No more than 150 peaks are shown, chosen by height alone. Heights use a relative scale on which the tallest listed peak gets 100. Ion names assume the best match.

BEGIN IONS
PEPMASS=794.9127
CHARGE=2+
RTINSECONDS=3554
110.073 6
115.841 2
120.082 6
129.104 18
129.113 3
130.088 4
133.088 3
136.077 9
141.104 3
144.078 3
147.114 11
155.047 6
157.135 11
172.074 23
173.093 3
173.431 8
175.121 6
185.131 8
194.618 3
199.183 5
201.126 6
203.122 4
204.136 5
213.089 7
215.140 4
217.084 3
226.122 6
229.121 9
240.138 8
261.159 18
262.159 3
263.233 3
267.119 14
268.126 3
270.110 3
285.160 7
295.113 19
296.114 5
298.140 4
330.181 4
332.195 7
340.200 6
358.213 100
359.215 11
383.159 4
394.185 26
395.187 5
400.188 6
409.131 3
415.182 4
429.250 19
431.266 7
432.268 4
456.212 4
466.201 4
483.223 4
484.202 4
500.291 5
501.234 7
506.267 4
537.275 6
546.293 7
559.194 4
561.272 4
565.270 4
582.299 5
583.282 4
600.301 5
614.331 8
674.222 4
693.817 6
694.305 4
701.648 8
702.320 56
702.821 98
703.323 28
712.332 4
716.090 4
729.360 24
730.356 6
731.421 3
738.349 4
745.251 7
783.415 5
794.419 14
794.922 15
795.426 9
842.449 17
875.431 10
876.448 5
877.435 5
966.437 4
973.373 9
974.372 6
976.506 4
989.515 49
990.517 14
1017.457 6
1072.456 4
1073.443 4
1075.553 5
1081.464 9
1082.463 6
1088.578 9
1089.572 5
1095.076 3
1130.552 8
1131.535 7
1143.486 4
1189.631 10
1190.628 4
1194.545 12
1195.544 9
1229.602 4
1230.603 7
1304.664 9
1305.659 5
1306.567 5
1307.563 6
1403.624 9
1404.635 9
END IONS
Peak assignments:
147.114  y1+
204.136  y2+
261.159  y3+
358.213  y4+
429.250  y5+
500.291  y6+
614.331  y7+
729.360  y8+
842.449  y9+
989.515  y10+
1088.578  y11+
1189.631  y12+
1304.664  y13+
172.074  b2+
285.160  b3+
400.188  b4+
501.234  b5+
600.301  b6+
129.104  y1-H2O+
130.088  y1-NH3+
340.200  y4-H2O+
712.332  y8-NH3+
155.047  b2-NH3+
383.159  b4-NH3+
483.223  b5-H2O+
484.202  b5-NH3+
582.299  b6-H2O+
583.282  b6-NH3+
144.078  a2+
226.122  internal APG
240.138  internal AAP
120.082  imm F
359.215  y4+ iso1
990.517  y10+ iso1
1089.572  y11+ iso1
1190.628  y12+ iso1
1305.659  y13+ iso1
Putative peptide: GNLDTVFIDNAAPGGK (confident)
Modified residues: none | Theoretical neutral mass: 1587.7893 Da | Error: +13.6 ppm | Bond coverage: 14 of 15 | Precursor neutral mass: 1587.811 Da

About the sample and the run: The peptides result from digestion with trypsin. MS/MS on Orbitrap Fusion, fragmentation by HCD.